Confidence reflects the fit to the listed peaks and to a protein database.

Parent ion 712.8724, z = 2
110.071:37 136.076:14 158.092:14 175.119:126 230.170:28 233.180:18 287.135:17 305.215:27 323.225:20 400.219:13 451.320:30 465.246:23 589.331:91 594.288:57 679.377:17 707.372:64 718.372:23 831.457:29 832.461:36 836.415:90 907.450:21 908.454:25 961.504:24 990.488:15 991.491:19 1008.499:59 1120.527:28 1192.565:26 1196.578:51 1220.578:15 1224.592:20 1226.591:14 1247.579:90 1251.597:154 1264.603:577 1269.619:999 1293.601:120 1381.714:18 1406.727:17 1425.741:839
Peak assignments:
* 175.119 = y1
* 589.331 = y5
* 718.372 = y6
* 831.457 = y7
* 465.246 = b1
* 594.288 = b2
* 707.372 = b3
* 836.415 = b4
* 907.450 = b5
* 1008.499 = b6
* 158.092 = y1-NH3
* 287.135 = y2-NH3
* 400.219 = y3-NH3
* 990.488 = b6-H2O
* 679.377 = a3
* 305.215 = tag ion
Best candidate: [TMTpro]-C[Carbamidomethyl]EIEATLER
How sure: 0.99
Close rivals: none close
Calculated monoisotopic mass: 1423.7302 Da
Precursor error: +0.1 ppm
Cleavages seen: 7 of 8
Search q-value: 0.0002
Observed mass: 1423.730 Da

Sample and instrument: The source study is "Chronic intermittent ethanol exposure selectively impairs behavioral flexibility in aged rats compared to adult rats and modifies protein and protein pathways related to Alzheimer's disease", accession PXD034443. Species of origin: Rattus norvegicus. Conditions of this sample: material: hippocampus; time: young adult (8 weeks old at start); tmt mix: ethanol gavage and water gavage rats; fraction: 10. Protease used: trypsin. Instrument for these spectra: Q Exactive HF.